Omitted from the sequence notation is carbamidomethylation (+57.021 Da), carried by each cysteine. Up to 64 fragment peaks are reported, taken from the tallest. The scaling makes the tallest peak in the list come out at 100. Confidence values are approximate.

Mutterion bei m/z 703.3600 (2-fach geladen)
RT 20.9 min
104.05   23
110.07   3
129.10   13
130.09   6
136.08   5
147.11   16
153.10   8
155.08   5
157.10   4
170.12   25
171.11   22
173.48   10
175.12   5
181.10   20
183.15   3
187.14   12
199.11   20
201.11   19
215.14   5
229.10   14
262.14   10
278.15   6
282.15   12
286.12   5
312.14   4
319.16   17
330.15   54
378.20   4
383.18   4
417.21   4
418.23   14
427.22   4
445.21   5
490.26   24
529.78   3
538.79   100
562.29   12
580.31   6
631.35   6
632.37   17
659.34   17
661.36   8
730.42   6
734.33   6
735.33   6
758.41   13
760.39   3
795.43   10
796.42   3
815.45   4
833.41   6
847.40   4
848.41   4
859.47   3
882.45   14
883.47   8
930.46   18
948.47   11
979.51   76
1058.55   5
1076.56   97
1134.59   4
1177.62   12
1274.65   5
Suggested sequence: MPTPPSYK(+86.04)VGDK
Est. probability: 90%
Alternative assignments: n/a
Modified residues: hydroxyisobutyrylation on K8
Formula: C63H100N14O20S
Share of listed intensity explained: 79%
Bonds covered: 11 of 11
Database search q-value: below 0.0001
Protein's organism: Mus musculus
Observed mass: 1404.705 Da
Order taken from the database: none
Annotated peaks:
104.05: imm M
129.10: y1-H2O
130.09: y1-NH3
136.08: imm Y
147.11: y1
157.10: VG internal
171.11: PT-CO internal
181.10: PT-H2O internal
199.11: PT internal
201.11: a2
229.10: b2
262.14: y2
282.15: PPS internal
312.14: b3-H2O
319.16: y3
330.15: b3
378.20: YK(+86.04) internal
418.23: y4
445.21: PPSY internal
490.26: y8 2+
529.78: y9-H2O 2+
538.79: y9 2+
562.29: PSYK(+86.04) internal
580.31: y10-H2O 2+
632.37: y5
659.34: PPSYK(+86.04) internal
661.36: PSYK(+86.04)V internal
758.41: PPSYK(+86.04)V internal
795.43: y6
882.45: y7
979.51: y8
1058.55: y9-H2O
1076.56: y9
1177.62: y10
1274.65: y11

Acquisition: The sample comes from Mus musculus. The enzyme used for digestion was trypsin. The peptide ions were fragmented by HCD; the mass spectrometer was Q Exactive Plus.